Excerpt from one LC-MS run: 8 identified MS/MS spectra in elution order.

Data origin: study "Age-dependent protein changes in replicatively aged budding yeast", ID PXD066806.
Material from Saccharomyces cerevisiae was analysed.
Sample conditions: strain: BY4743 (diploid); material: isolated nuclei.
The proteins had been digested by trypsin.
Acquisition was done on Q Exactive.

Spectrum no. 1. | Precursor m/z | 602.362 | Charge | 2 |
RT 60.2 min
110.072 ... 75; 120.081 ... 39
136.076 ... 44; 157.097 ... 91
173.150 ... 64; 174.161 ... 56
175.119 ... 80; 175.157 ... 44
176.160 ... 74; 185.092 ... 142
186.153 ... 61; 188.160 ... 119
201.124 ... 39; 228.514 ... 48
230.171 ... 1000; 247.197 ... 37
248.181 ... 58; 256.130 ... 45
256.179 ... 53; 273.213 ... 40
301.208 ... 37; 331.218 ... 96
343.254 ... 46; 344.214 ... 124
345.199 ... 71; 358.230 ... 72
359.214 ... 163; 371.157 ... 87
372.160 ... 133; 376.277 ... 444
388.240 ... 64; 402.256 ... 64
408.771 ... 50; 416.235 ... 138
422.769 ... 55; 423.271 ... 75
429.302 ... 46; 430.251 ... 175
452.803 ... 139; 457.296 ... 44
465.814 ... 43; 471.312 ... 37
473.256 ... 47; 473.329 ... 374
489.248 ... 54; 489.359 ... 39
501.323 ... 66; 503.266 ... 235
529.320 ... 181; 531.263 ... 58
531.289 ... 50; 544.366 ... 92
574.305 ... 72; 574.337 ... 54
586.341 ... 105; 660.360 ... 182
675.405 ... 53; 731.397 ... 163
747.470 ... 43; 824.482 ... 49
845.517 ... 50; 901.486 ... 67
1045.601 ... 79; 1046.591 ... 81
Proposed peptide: (tmt)-EAVMAPK(tmt), 99%
Modifications: a TMT 6/10/11-plex tag on the N-terminus and a TMT 6/10/11-plex tag on K7; Calculated mass: 1202.7099 Da; Bonds covered: 6 of 6; Protein match: Protein MRH1 (MRH1, Q12117)
Fragment annotation: 230.171 (cleaved tag), 331.218 (a1), 359.214 (b1), 376.277 (y1), 402.256 (a2), 430.251 (b2), 473.329 (y2), 501.323 (a3), 529.320 (b3), 544.366 (y3), 660.360 (b4), 675.405 (y4), 731.397 (b5), 845.517 (y6)

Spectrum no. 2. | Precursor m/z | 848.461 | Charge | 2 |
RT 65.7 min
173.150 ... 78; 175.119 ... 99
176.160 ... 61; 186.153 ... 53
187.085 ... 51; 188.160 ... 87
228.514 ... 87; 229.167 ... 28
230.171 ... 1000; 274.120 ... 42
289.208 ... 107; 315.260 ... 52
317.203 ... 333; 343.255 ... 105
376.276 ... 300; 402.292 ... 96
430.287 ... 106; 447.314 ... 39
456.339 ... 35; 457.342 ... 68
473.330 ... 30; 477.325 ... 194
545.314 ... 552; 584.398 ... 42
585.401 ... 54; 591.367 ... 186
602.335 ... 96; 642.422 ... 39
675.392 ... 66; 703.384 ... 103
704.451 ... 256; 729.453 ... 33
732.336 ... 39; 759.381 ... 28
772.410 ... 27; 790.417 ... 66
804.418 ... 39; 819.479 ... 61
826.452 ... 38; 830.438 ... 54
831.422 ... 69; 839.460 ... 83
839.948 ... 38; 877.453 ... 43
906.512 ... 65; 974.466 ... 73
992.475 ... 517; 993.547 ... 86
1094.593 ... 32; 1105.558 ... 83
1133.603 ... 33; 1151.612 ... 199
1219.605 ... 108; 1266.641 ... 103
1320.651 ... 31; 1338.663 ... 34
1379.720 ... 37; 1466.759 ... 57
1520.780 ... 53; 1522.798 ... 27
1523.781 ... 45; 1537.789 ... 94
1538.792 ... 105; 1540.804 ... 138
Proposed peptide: (tmt)-SIDGTSSDINTK(tmt), 99%
Modifications: a TMT 6/10/11-plex tag on the N-terminus and a TMT 6/10/11-plex tag on K12; Calculated mass: 1694.9092 Da; Bonds covered: 11 of 11; Protein match: Dynamin-related protein DNM1 (DNM1, P54861)
Fragment annotation: 230.171 (cleaved tag), 289.208 (a1), 317.203 (b1), 376.276 (y1), 402.292 (a2), 430.287 (b2), 477.325 (y2), 545.314 (b3), 591.367 (y3), 602.335 (b4), 675.392 (a5), 703.384 (b5), 704.451 (y4), 772.410 (b6-H2O), 790.417 (b6), 819.479 (y5), 839.460 (parent-H2O^2+), 839.948 (parent-NH3^2+), 877.453 (b7), 906.512 (y6), 974.466 (b8-H2O), 992.475 (b8), 993.547 (y7), 1094.593 (y8), 1105.558 (b9), 1133.603 (y9-H2O), 1151.612 (y9), 1219.605 (b10), 1266.641 (y10), 1320.651 (b11), 1379.720 (y11)

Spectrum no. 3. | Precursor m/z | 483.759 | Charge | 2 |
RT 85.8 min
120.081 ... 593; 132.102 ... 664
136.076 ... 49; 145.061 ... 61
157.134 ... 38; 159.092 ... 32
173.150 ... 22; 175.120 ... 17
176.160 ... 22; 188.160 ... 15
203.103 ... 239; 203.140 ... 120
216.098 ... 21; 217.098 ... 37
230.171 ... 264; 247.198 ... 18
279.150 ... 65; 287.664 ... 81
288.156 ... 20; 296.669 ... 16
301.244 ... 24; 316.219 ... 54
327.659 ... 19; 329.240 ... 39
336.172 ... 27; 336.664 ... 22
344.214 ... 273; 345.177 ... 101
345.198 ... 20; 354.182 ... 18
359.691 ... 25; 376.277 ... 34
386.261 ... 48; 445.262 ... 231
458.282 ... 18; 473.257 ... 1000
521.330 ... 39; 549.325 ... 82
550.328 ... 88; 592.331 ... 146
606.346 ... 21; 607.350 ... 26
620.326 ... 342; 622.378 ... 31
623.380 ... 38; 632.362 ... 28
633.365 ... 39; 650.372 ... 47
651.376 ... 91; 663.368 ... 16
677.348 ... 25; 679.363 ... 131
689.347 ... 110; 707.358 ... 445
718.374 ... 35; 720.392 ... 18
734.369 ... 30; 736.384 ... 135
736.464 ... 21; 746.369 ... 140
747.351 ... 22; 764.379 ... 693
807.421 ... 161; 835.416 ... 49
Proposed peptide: (tmt)-NEFSGAL, 98%
Modifications: a TMT 6/10/11-plex tag on the N-terminus; Calculated mass: 965.5021 Da; Bonds covered: 6 of 6; Protein match: Threonine--tRNA ligase, cytoplasmic (THS1, P04801)
Fragment annotation: 120.081 (immonium F), 132.102 (y1), 145.061 (SG internal), 203.140 (y2), 216.098 (SGA internal), 230.171 (cleaved tag), 316.219 (a1), 344.214 (b1), 445.262 (a2), 473.257 (b2), 592.331 (a3), 620.326 (b3), 679.363 (a4), 689.347 (b4-H2O), 707.358 (b4), 736.384 (a5), 746.369 (b5-H2O), 747.351 (b5-NH3), 764.379 (b5), 807.421 (a6), 835.416 (b6)

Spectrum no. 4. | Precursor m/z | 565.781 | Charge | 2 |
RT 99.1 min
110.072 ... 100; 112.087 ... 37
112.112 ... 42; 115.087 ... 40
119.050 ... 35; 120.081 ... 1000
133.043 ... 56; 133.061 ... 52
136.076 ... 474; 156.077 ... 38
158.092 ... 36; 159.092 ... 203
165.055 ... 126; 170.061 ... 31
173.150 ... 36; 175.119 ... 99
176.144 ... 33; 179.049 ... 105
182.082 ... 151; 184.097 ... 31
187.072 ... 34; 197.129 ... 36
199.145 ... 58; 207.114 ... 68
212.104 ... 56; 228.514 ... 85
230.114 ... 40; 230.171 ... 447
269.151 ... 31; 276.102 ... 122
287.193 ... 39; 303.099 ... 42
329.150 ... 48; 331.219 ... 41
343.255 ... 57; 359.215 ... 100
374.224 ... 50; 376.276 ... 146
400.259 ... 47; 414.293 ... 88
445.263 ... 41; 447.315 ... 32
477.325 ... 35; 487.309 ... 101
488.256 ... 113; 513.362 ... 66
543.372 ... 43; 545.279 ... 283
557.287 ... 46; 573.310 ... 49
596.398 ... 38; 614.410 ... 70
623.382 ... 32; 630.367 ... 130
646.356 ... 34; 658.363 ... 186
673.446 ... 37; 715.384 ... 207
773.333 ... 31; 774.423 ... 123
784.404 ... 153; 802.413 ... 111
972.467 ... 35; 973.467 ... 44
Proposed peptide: (tmt)-EEGIGSFY, 99%
Modifications: a TMT 6/10/11-plex tag on the N-terminus; Calculated mass: 1129.5494 Da; Bonds covered: 7 of 7; Protein match: Mitochondrial phosphate carrier protein (MIR1, P23641)
Fragment annotation: 120.081 (immonium F), 136.076 (immonium Y), 182.082 (y1), 187.072 (EG internal), 230.171 (cleaved tag), 329.150 (y2), 331.219 (a1), 359.215 (b1), 488.256 (b2), 545.279 (b3), 630.367 (a4), 658.363 (b4), 715.384 (b5), 774.423 (a6), 784.404 (b6-H2O), 802.413 (b6)

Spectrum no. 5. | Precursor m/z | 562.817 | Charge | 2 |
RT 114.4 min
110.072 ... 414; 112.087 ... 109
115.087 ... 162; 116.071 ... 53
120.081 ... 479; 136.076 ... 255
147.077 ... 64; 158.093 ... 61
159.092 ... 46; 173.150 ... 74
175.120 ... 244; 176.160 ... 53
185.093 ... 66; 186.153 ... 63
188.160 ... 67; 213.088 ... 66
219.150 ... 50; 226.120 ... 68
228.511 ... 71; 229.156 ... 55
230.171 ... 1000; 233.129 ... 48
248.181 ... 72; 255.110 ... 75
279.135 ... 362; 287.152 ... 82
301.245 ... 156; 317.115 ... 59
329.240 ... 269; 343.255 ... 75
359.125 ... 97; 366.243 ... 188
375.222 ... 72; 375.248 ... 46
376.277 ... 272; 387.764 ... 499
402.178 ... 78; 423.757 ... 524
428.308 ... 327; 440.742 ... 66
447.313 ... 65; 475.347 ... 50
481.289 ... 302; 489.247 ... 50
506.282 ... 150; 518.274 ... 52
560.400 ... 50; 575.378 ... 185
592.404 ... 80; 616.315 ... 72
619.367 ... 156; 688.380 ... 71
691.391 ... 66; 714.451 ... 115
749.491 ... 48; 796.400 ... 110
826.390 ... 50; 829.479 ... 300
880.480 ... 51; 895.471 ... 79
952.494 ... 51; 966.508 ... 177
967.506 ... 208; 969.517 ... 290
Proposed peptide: (tmt)-VVFRDPY, 90%
Modifications: a TMT 6/10/11-plex tag on the N-terminus; Calculated mass: 1123.6229 Da; Bonds covered: 5 of 6; Protein match: Large ribosomal subunit protein uL2B (RPL2B, P0CX46)
Fragment annotation: 112.087 (immonium R-NH3), 120.081 (immonium F), 136.076 (immonium Y), 230.171 (cleaved tag), 279.135 (y2), 301.245 (a1), 329.240 (b1), 366.243 (b4^2+), 423.757 (b5^2+), 428.308 (b2), 518.274 (VFRD internal), 575.378 (b3), 714.451 (b4-NH3), 796.400 (y6), 829.479 (b5-NH3)

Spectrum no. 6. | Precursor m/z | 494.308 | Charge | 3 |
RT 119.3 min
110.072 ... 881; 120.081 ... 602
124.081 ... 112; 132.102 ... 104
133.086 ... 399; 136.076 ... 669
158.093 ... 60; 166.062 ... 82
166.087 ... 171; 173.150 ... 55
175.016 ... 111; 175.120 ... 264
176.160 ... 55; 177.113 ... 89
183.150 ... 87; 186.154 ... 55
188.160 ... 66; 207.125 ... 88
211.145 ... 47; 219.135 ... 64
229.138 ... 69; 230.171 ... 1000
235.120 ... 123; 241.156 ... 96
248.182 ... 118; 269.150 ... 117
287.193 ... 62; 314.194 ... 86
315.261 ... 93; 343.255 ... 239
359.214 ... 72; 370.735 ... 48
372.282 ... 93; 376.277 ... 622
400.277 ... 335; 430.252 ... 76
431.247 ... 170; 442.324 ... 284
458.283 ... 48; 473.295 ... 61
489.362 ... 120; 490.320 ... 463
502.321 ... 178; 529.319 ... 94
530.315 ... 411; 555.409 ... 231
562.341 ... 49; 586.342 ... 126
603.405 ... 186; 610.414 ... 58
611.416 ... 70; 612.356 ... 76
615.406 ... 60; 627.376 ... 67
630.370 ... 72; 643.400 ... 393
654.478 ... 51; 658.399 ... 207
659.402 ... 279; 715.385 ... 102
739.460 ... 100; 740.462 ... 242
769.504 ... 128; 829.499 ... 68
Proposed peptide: (tmt)-GIPIEIHNK(tmt) at M+2, 99%
Modifications: a TMT 6/10/11-plex tag on the N-terminus and a TMT 6/10/11-plex tag on K9; Calculated mass: 1477.9022 Da; Bonds covered: 7 of 8; Protein match: DNA topoisomerase 2 (TOP2, P06786)
Fragment annotation: 110.072 (immonium H), 230.171 (cleaved tag), 287.193 (b1), 314.194 (y3^2+), 370.735 (y4^2+), 372.282 (a2), 376.277 (y1), 400.277 (b2), 473.295 (y2-NH3), 490.320 (y2), 610.414 (b4), 611.416 (b4 isotope), 627.376 (y3), 739.460 (b5), 740.462 (y4)

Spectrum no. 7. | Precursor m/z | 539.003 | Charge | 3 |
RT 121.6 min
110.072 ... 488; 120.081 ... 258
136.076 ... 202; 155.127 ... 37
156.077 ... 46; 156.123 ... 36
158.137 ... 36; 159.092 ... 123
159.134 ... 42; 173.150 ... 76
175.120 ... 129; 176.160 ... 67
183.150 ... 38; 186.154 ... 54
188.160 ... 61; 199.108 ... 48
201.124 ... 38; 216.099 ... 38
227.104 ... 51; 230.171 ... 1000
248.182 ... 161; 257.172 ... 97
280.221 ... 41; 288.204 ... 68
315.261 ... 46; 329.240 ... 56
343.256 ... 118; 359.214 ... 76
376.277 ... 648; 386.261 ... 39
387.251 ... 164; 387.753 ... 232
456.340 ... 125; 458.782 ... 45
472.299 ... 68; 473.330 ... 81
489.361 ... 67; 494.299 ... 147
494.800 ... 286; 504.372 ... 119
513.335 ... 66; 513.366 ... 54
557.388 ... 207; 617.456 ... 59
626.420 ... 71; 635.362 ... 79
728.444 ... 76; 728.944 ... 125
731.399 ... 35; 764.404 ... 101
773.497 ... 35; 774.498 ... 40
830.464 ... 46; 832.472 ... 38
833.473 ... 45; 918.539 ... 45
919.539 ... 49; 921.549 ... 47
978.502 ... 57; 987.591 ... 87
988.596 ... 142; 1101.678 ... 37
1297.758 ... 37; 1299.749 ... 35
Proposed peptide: (tmt)-K(tmt)ADVDLHK(tmt) at M+2, 90%
Modifications: a TMT 6/10/11-plex tag on the N-terminus, a TMT 6/10/11-plex tag on K1 and a TMT 6/10/11-plex tag on K8; Calculated mass: 1611.9917 Da; Bonds covered: 4 of 7; Protein match: Small ribosomal subunit protein uS13A (RPS18A, P0CX55)
Fragment annotation: 110.072 (immonium H), 230.171 (cleaved tag), 257.172 (y2^2+), 376.277 (y1), 387.251 (b3^2+), 387.753 (b3^2+ isotope), 494.299 (b5^2+), 494.800 (b5^2+ isotope), 513.335 (y2), 626.420 (y3), 773.497 (b3), 774.498 (b3 isotope), 987.591 (b5), 988.596 (b5 isotope)

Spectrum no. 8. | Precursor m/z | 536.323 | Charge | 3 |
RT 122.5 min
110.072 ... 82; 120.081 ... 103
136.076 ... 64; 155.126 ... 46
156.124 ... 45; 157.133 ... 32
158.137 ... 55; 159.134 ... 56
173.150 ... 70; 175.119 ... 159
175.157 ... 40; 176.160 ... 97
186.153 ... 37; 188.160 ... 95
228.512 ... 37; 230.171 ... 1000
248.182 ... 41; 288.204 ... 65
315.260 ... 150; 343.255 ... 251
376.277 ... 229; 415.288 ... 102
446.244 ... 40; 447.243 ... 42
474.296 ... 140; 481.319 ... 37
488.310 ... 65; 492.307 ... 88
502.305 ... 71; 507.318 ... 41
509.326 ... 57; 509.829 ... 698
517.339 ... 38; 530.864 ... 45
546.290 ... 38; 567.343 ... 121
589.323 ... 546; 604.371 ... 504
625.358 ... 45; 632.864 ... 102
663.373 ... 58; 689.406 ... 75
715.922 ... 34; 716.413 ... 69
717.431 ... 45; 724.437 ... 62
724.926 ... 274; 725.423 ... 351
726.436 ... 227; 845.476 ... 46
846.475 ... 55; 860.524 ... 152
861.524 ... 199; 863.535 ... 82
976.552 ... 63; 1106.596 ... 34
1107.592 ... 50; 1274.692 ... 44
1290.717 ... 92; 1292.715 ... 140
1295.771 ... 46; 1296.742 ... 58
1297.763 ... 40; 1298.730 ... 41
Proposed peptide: (tmt)-LMN(deam)GK(tmt)PMK(tmt), 99%
Modifications: a TMT 6/10/11-plex tag on the N-terminus, deamidation on N3, a TMT 6/10/11-plex tag on K5 and a TMT 6/10/11-plex tag on K8; Calculated mass: 1605.9555 Da; Bonds covered: 7 of 7; Protein match: Plasma membrane ATPase 1 (PMA1, P05030)
Fragment annotation: 230.171 (cleaved tag), 315.260 (a1), 343.255 (b1), 376.277 (y1), 474.296 (b2), 481.319 (y4^2+), 502.305 (b5^2+), 507.318 (y2), 509.829 (y5^2+), 567.343 (y6^2+), 589.323 (b3), 604.371 (y3), 632.864 (y7^2+)